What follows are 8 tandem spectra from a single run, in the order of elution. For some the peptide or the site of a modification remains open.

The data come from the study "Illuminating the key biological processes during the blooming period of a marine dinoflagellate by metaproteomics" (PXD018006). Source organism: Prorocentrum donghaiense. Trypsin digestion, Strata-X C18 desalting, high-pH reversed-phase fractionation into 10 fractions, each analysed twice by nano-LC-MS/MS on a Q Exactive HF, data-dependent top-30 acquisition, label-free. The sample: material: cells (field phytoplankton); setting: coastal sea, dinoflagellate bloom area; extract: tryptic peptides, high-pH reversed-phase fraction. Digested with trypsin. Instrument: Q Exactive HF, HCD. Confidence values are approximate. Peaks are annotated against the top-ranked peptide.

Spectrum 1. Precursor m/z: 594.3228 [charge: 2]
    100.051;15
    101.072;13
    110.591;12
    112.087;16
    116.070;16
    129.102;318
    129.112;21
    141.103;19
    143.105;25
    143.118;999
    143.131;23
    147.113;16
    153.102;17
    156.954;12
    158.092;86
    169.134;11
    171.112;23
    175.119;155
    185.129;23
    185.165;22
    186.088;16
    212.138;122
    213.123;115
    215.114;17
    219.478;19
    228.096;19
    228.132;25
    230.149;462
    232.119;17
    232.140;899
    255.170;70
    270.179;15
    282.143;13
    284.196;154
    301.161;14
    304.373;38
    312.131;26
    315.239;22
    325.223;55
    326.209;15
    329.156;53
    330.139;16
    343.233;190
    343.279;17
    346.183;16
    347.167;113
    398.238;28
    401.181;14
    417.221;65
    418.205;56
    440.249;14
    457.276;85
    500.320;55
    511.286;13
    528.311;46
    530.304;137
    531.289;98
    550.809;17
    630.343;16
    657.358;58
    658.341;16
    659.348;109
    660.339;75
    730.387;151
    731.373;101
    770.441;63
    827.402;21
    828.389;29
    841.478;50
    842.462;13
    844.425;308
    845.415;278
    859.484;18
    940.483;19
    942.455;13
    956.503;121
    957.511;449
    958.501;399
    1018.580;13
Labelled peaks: y1 +R = 175.119, y2 +G = 232.140, y3 +N[Deamidated] = 347.167, y4 +A = 418.205, y5 +L = 531.289, y6 +E = 660.339, y7 +A = 731.373, y8 +N = 845.415, y9 +L = 958.501, b2 +TK = 230.149, b3 +L = 343.233, b4 +N = 457.276, b5 +A = 528.311, b6 +E = 657.358, b7 +L = 770.441, b8 +A = 841.478, b9 +N[Deamidated] = 956.503, y1-NH3 = 158.092, y2-NH3 = 215.114, y3-H2O = 329.156, y3-NH3 = 330.139, y4-NH3 = 401.181, y8-H2O = 827.402, y8-NH3 = 828.389, y9-H2O = 940.483, b2-H2O = 212.138, b2-NH3 = 213.123, b3-H2O = 325.223, b3-NH3 = 326.209, b4-NH3 = 440.249, b5-NH3 = 511.286, a3 = 315.239, a5 = 500.320, int. LA = 185.129, int. NA = 186.088, int. LN = 228.132, R-NH3 immonium = 112.087, R immonium = 129.112
Best hit: TKLNAELAN[Deamidated]GR
Confidence: 50%
Alternatives: TKLNAEIAN[Deamidated]GR (confidence 45%)

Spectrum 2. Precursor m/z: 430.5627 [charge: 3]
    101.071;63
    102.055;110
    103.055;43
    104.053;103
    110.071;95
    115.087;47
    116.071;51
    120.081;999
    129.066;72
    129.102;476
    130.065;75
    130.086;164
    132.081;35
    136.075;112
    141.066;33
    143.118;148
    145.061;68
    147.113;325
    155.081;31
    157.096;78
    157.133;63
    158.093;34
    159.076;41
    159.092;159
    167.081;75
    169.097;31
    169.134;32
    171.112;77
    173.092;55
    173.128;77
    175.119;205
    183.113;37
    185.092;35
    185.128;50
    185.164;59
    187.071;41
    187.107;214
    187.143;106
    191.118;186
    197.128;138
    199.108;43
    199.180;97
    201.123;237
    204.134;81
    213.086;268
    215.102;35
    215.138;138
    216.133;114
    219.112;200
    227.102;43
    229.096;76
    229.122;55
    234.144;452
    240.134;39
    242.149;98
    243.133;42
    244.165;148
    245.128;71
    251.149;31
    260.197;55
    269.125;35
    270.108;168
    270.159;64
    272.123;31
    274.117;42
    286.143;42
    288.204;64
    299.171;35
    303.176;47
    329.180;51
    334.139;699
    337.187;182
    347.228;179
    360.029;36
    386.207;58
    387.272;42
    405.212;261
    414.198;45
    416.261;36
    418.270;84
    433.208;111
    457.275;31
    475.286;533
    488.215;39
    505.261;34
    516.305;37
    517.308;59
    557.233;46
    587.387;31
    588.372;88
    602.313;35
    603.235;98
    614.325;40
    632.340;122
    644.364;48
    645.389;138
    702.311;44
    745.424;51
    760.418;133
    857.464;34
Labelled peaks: y1 +K = 147.113, y2 +S = 234.144, y3 +I = 347.228, y5 +GA = 475.286, y6 +L = 588.372, y7 +G = 645.389, y8 +N[Deamidated] = 760.418, y9 +P = 857.464, b2 +FA = 219.112, b3 +D = 334.139, b4 +V = 433.208, b7 +PN[Deamidated]G = 702.311, y1-H2O = 129.102, y1-NH3 = 130.086, y2-H2O = 216.133, y4-NH3^2+ = 201.123, y5-H2O = 457.275, a2 = 191.118, a4 = 405.212, int. GA-CO = 101.071, int. GA = 129.066, int. GL-CO = 143.118, int. AI-CO = 157.133, int. AD-CO = 159.076, int. VP-CO = 169.134, int. GL = 171.112, int. PN[Deamidated]-CO = 185.092, int. AI = 185.128, int. AD = 187.071, int. DV-CO = 187.107, int. VP = 197.128, int. PN[Deamidated] = 213.086, int. DV = 215.102, int. LGA = 242.149, int. PN[Deamidated]G = 270.108, int. GLGA = 299.171, int. GAIS = 329.180, F immonium = 120.081
Best hit: FADVPN[Deamidated]GLGAISK
Confidence: 50%
Alternatives: FADVPN[Deamidated]GLGALSK (confidence 50%)

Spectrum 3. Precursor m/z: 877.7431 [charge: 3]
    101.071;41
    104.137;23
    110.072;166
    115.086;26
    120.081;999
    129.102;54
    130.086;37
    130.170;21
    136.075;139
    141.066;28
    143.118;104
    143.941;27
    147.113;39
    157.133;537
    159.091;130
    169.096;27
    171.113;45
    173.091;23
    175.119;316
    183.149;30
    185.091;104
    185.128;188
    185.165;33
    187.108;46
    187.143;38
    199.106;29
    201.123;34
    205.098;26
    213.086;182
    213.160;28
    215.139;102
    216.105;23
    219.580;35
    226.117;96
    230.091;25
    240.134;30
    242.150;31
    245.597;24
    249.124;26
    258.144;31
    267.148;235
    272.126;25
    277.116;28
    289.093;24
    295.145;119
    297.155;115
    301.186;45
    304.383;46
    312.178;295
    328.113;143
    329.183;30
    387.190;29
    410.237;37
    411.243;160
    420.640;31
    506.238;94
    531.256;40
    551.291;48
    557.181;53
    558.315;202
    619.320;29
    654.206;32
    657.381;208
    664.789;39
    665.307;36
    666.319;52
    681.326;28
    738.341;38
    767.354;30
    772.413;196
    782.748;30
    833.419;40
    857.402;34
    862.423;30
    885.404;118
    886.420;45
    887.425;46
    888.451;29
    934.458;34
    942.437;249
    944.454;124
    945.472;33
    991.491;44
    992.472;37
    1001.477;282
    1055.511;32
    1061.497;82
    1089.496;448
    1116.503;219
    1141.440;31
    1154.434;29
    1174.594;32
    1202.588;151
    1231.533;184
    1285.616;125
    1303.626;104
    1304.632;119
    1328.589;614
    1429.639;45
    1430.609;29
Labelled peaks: y1 +R = 175.119, y2 +H = 312.178, y3 +V = 411.243, y4 +F = 558.315, y5 +V = 657.381, y6 +D = 772.413, y7 +D = 887.425, y8 +G = 944.454, y9 +G = 1001.477, y10 +D = 1116.503, y11 +D = 1231.533, y12 +P = 1328.589, y12^2+ = 664.789, y13 +T = 1429.639, b2 +FF = 295.145, b5 +ED[Methyl]K = 681.326, b6 +G = 738.341, b7 +F = 885.404, b8 +G = 942.437, b9 +F = 1089.496, b10 +I = 1202.588, b11 +T = 1303.626, b11-H2O = 1285.616, a2 = 267.148, a10 = 1174.594, int. TP-CO = 171.113, int. PD-CO = 185.091, int. IT-CO = 187.143, int. TP = 199.106, int. GF = 205.098, int. PD = 213.086, int. IT = 215.139, int. FE-CO = 249.124, int. D[Methyl]K = 258.144, int. FE = 277.116, int. PDD = 328.113, int. ED[Methyl]K = 387.190, int. PDDGGD = 557.181, H immonium = 110.072, F immonium = 120.081, b11 isotope = 1304.632
Best hit: FFED[Methyl]KGFGFITPDDGGDDVFVHR
Confidence: 45%
Alternatives: FFE[Methyl]DKGFGFITPDDGGDDVFVHR (confidence 25%); FFEDK[Methyl]GFGFITPDDGGDDVFVHR (confidence 20%)

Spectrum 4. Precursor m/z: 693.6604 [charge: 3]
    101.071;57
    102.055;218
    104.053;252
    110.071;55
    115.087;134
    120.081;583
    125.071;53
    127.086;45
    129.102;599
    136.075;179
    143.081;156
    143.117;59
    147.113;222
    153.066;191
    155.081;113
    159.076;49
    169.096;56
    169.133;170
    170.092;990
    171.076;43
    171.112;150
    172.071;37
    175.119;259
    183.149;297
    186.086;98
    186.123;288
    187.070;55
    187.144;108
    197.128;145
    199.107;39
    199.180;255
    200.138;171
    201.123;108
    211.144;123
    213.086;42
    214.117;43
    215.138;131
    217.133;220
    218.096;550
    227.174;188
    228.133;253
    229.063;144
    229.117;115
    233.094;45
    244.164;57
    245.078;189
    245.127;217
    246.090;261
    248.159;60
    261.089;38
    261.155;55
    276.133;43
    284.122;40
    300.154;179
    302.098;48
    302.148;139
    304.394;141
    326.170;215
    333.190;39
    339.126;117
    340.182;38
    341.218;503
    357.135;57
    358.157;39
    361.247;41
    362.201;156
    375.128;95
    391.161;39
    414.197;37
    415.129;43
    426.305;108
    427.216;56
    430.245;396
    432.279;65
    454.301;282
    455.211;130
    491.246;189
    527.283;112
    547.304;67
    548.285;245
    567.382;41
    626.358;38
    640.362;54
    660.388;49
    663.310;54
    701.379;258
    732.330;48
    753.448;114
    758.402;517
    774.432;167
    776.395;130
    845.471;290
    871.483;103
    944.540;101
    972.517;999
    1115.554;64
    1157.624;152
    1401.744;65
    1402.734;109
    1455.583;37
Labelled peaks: y1 +R = 175.119, y4 +LME = 548.285, y5 +D = 663.310, y6 +L = 776.395, y8 +PV = 972.517, y10 +GK = 1157.624, y12 +PF = 1401.744, y12^2+ = 701.379, b2 +NM = 246.090, b3 +E = 375.128, b2-NH3 = 229.063, a2 = 218.096, int. EN[Deamidated]G = 302.098, int. PFG = 302.148, int. FGK = 333.190, int. PFGK = 430.245, E immonium = 102.055, M immonium = 104.053, F immonium = 120.081
Best hit: NMEN[Deamidated]GMPFGKPVLDLMER
Confidence: 90%
Elemental formula: C89H143N23O28S3
Calculated mass: 2077.9635 Da
Matched intensity: 31%

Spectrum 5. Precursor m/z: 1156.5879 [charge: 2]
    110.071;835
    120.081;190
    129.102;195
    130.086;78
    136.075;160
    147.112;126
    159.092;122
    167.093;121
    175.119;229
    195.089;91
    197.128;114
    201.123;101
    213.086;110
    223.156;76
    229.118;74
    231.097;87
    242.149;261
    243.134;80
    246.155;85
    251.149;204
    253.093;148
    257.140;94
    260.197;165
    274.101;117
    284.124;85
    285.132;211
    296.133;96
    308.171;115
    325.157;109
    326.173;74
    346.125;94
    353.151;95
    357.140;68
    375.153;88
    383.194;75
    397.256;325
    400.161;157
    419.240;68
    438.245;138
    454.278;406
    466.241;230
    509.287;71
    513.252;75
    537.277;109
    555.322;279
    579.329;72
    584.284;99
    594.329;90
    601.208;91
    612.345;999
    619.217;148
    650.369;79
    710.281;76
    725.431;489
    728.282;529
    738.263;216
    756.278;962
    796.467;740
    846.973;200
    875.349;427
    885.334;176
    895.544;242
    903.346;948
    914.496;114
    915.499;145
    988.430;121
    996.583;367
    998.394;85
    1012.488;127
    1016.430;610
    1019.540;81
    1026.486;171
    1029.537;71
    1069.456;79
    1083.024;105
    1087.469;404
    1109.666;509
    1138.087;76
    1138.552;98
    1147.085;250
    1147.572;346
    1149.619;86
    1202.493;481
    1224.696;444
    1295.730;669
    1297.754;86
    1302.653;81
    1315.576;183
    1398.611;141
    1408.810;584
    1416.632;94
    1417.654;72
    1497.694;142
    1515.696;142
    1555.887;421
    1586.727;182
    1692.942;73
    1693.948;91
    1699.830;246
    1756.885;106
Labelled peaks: y1 +K = 147.112, y2 +L = 260.197, y3 +H = 397.256, y4 +G = 454.278, y5 +T = 555.322, y6 +G = 612.345, y7 +L = 725.431, y8 +A = 796.467, y9 +V = 895.544, y10 +T = 996.583, y11 +L = 1109.666, y12 +D = 1224.696, y13 +A = 1295.730, y14 +L = 1408.810, y15 +F = 1555.887, y16 +H = 1692.942, y16^2+ = 846.973, y19^2+ +TED = 1019.540, b3 +SGE = 274.101, b4 +T = 375.153, b6 +ED = 619.217, b7 +H = 756.278, b8 +F = 903.346, b9 +L = 1016.430, b10 +A = 1087.469, b11 +D = 1202.493, b12 +L = 1315.576, b13 +T = 1416.632, b14 +V = 1515.696, b15 +A = 1586.727, b16 +L = 1699.830, b20^2+ = 1026.486, b21^2+ +L = 1083.024, y1-H2O = 129.102, y1-NH3 = 130.086, y6-H2O = 594.329, b4-H2O = 357.140, b6-H2O = 601.208, b7-H2O = 738.263, b8-H2O = 885.334, b10-H2O = 1069.456, b13-H2O = 1398.611, b14-H2O = 1497.694, a7 = 728.282, a8 = 875.349, a9 = 988.430, p-H2O^2+ = 1147.085, p-NH3^2+ = 1147.572, int. GH-CO = 167.093, int. GH = 195.089, int. TV = 201.123, int. ET-H2O = 213.086, int. HL-CO = 223.156, int. DL = 229.118, int. ET = 231.097, int. ALG = 242.149, int. HL = 251.149, int. DH = 253.093, int. HF-CO = 257.140, int. HF = 285.132, int. TGH = 296.133, int. GHL = 308.171, int. TED = 346.125, int. DHF = 400.161, H immonium = 110.071, F immonium = 120.081, y16 isotope = 1693.948
Best hit: SGETEDHFLADLTVALGTGHLK at M+1
Confidence: 99%
Elemental formula: C101H159N27O35
Calculated mass: 2310.1492 Da
Matched intensity: 84%
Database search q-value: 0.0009

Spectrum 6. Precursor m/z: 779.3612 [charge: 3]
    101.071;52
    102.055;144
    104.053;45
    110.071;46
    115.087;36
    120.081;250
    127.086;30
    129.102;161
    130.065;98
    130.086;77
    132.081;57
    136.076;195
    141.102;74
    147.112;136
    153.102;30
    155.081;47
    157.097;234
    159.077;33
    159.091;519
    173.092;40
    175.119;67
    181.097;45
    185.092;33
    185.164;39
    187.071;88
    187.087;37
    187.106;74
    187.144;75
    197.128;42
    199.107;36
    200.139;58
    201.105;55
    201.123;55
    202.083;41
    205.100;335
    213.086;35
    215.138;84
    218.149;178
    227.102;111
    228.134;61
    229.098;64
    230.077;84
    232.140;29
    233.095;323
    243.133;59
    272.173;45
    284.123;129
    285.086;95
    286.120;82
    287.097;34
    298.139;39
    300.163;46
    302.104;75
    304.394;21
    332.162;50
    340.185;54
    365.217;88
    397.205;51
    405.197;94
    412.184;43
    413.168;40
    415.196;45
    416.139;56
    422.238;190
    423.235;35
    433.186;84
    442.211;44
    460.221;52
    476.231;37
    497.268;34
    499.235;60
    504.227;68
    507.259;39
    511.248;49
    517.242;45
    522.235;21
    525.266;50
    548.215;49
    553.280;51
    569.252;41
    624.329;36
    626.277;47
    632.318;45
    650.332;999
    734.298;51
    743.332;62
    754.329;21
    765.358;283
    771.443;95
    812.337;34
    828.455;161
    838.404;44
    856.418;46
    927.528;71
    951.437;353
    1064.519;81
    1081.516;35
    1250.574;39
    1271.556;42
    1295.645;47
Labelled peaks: y1 +K = 147.112, y2 +A = 218.149, y3 +F = 365.217, y4 +G = 422.238, y5 +M = 553.280, y6 +P = 650.332, y7 +D = 765.358, y8 +W = 951.437, y9 +I = 1064.519, y11 +GE = 1250.574, b2 +TM = 233.095, b3 +V = 332.162, b5 +GA = 460.221, b6 +G = 517.242, b8 +PE = 743.332, b9 +I = 856.418, b13 = 1271.556, y1-H2O = 129.102, y1-NH3 = 130.086, y2-H2O = 200.139, y2-NH3 = 201.123, b5-H2O = 442.211, b6-H2O = 499.235, b9-H2O = 838.404, a2 = 205.100, int. GP-CO = 127.086, int. GP = 155.081, int. VG = 157.097, int. GE-CO = 159.077, int. DP-CO = 185.092, int. GE = 187.071, int. PE-CO = 199.107, int. PM-CO = 201.105, int. ND-CO = 202.083, int. DP = 213.086, int. EI-CO = 215.138, int. PE = 227.102, int. IN = 228.134, int. PM = 229.098, int. ND = 230.077, int. EI = 243.133, int. GPE = 284.123, int. PMG = 286.120, int. NDG = 287.097, int. PEI = 340.185, int. GPEI = 397.205, int. IWD = 415.196, int. NDGE = 416.139, int. PMGF = 433.186, int. PMGFA = 504.227, int. PEIND = 569.252, int. PEINDG = 626.277, E immonium = 102.055, M immonium = 104.053, F immonium = 120.081, W immonium = 159.091
Best hit: TMVGAGPEINDGEIWDPMGFAK at M+1
Confidence: 95%
Elemental formula: C103H155N25O33S2
Calculated mass: 2334.0661 Da
Matched intensity: 73%
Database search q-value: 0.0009

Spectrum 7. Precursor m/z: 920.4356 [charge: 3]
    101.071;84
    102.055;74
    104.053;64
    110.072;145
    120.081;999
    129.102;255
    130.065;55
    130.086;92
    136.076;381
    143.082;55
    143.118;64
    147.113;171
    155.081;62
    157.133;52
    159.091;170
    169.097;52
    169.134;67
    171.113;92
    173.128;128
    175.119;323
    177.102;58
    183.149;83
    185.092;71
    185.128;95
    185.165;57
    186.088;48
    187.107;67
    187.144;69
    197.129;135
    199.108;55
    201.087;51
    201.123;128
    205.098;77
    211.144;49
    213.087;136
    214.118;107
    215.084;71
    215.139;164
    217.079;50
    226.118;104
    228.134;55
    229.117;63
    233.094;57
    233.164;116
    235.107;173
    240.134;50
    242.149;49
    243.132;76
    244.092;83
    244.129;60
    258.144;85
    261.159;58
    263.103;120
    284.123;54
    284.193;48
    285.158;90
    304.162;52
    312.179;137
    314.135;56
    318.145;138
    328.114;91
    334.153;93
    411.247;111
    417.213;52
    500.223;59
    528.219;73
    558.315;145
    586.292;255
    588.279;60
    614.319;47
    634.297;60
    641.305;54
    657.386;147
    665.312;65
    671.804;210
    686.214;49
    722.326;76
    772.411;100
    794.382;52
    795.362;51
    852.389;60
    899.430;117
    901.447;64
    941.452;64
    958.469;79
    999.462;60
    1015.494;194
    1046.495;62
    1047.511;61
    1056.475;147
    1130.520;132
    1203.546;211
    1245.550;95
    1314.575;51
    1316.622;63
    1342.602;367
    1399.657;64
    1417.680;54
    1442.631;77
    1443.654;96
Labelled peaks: y1 +R = 175.119, y2 +H = 312.179, y3 +V = 411.247, y4 +F = 558.315, y5 +V = 657.386, y6 +D = 772.411, y7 +E = 901.447, y8 +G = 958.469, y9 +G = 1015.494, y10 +D = 1130.520, y11 +D = 1245.550, y12 +P = 1342.602, y12^2+ = 671.804, y13 +T = 1443.654, y13^2+ = 722.326, b6 = 795.362, b7 +G = 852.389, b8 +F = 999.462, b9 +G = 1056.475, b10 +F = 1203.546, b11 +I = 1316.622, b12 +T = 1417.680, y8-NH3 = 941.452, b12-H2O = 1399.657, int. GGE = 244.092, int. TPD = 314.135, int. PDD = 328.114, E immonium = 102.055, H immonium = 110.072, F immonium = 120.081
Best hit: NFFED[Methyl]KGFGFITPDDGGEDVFVHR
Confidence: 40%
Alternatives: NFFE[Methyl]DKGFGFITPDDGGEDVFVHR (confidence 25%); NFFEDK[Methyl]GFGFITPDDGGEDVFVHR (confidence 20%)

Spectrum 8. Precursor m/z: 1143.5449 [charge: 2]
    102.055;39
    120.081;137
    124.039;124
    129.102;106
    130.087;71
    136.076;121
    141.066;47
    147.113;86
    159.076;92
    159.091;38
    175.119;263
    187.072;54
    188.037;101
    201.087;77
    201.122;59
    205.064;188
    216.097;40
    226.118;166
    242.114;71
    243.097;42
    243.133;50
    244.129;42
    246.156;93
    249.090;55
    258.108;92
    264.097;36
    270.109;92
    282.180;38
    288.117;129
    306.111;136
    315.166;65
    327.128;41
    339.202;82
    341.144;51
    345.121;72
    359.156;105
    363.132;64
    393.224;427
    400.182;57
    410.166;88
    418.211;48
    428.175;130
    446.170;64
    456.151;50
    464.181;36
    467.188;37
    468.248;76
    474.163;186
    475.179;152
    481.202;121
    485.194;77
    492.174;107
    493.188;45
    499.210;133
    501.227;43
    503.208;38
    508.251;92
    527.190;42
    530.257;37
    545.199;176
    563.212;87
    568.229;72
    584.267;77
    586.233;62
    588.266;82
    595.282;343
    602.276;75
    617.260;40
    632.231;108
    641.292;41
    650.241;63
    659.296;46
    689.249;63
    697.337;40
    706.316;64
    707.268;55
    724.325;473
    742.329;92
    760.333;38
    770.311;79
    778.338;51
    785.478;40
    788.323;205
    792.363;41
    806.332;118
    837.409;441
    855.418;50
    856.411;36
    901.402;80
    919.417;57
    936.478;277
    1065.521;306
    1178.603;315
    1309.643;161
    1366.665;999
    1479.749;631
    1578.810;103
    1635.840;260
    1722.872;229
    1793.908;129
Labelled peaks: y1 +R = 175.119, y2 +A = 246.156, y3 +F = 393.224, y4 +D = 508.251, y5 +S = 595.282, y6 +E = 724.325, y7 +I = 837.409, y8 +V = 936.478, y9 +E = 1065.521, y10 +L = 1178.603, y11 +M = 1309.643, y12 +G = 1366.665, y13 +I = 1479.749, y14 +V = 1578.810, y15 +G = 1635.840, y16 +S = 1722.872, y17 +A = 1793.908, b2 +GM[Oxidation] = 205.064, b3 +T = 306.111, b4 +G = 363.132, b5 +E = 492.174, b6 +A = 563.212, b7 +S = 650.241, b8 +G = 707.268, b9 +V = 806.332, b10 +I = 919.417, y6-H2O = 706.316, b2-CH4SO = 141.066, b3-CH4SO = 242.114, b4-H2O = 345.121, b5-CH4SO = 428.175, b5-H2O = 474.163, b6-CH4SO = 499.210, b6-H2O = 545.199, b7-H2O = 632.231, b8-H2O = 689.249, b9-H2O = 788.323, b10-CH4SO = 855.418, b10-H2O = 901.402, a5 = 464.181, a9 = 778.338, int. TG = 159.076, int. GE = 187.072, int. EA = 201.087, int. ASG = 216.097, int. SGV-H2O = 226.118, int. LE = 243.133, int. SGV = 244.129, int. M[Oxidation]T = 249.090, int. GEA = 258.108, int. TGE-H2O = 270.109, int. TGE = 288.117, int. ASGV = 315.166, int. TGEA = 359.156, E immonium = 102.055, F immonium = 120.081
Best hit: GM[Oxidation]TGEASGVIGMLEVIESDFAR at M+1
Confidence: 99%
Elemental formula: C96H157N25O35S2
Calculated mass: 2284.0715 Da
Matched intensity: 76%
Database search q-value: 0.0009